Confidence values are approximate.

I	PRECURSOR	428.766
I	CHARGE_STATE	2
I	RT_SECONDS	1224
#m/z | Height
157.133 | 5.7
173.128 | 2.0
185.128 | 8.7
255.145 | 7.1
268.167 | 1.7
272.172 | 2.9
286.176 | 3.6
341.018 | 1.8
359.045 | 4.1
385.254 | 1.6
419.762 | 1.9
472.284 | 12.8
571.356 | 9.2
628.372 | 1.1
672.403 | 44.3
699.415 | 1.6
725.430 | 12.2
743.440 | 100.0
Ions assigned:
mz,ion
272.172,y2
385.254,y3
743.440,y7
472.284,b5
255.145,y2-NH3
725.430,y7-H2O
173.128,a2
419.762,precursor-H2O++
Sequence: ISIGTIPR 0.45

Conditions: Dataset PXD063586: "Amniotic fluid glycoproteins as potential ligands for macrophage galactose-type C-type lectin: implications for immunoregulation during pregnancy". Species sampled: Homo sapiens. Conditions of this sample: material: amniotic fluid. Digested with trypsin. Data were collected on Orbitrap Exploris 480.